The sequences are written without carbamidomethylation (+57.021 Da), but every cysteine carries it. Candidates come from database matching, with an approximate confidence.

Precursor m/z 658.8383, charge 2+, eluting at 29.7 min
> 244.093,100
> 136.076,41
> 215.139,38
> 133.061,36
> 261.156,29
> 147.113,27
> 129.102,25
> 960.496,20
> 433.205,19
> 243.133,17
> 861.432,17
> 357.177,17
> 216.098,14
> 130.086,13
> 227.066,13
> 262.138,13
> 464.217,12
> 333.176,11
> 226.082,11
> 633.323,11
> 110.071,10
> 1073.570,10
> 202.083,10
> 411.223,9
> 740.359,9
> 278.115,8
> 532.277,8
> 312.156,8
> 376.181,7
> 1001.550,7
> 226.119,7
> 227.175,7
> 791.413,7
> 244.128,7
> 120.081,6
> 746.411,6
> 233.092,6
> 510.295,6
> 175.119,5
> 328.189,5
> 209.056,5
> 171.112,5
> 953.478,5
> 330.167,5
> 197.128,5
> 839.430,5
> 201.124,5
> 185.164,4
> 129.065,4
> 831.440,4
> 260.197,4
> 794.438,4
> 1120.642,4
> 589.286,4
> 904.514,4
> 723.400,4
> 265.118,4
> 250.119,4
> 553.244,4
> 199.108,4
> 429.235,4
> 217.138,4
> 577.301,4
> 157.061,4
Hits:
- SNNPLSSELDLK (confidence 90%)
Mods: none
Precursor error: +0.1 ppm
Explained intensity: 13%
Bond coverage: 5 of 11
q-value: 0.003
Protein's organism: Homo sapiens
Precursor neutral mass: 1315.662 Da
Stretches of unproven order: S1-N2, P4-L5, S6-D10
Ion assignments: 129.102 is y1-H2O, 130.086 is y1-NH3, 147.113 is y1, 202.083 is b2, 260.197 is y2, 791.413 is y7, 1001.550 is y9

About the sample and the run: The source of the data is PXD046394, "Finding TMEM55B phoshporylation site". Taxonomy: Homo sapiens. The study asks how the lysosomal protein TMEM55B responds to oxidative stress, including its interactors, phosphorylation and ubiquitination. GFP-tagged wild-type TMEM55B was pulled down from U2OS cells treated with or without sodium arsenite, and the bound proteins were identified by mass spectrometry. Digest: trypsin. The mass spectrometer used was Orbitrap Fusion Lumos, with HCD as the fragmentation method.